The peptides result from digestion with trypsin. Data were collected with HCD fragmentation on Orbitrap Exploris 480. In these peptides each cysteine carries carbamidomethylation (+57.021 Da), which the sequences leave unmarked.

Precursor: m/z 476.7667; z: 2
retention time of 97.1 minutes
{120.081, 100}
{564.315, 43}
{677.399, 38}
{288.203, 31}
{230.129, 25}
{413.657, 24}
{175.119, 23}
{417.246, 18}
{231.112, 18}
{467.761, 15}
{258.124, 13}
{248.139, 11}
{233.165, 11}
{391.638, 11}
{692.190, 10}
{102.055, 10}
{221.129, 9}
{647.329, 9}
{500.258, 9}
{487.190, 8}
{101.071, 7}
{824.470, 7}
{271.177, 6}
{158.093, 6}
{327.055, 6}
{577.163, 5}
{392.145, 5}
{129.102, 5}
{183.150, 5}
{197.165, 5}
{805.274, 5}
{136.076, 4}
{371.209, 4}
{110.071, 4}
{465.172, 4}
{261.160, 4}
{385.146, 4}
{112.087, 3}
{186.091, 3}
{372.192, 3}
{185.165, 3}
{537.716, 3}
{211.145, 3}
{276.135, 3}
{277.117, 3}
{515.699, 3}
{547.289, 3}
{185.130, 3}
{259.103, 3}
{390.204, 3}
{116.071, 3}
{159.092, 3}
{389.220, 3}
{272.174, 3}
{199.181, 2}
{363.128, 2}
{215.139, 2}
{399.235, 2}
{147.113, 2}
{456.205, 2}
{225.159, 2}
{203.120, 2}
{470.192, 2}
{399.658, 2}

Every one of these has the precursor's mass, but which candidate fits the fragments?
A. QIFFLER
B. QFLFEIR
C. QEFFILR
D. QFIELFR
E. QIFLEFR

B fits best.

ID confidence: near certain, 99%
Fragment assignments: 120.08: immonium F, 564.32: y4, 677.40: y5, 288.20: y2, 175.12: y1, 417.25: y3, 467.76: parent-H2O 2+, 258.12: b2-H2O, 248.14: a2, 233.17: int. FL-CO, 102.06: immonium E, 101.07: a1, 824.47: y6, 271.18: y2-NH3, 158.09: y1-NH3, 371.21: b3-H2O, 261.16: int. FL, 112.09: immonium R-NH3, 372.19: b3-NH3, 276.14: b2, 277.12: int. FE, 547.29: y4-NH3, 390.20: int. LFE, 389.22: b3, 399.24: y3-H2O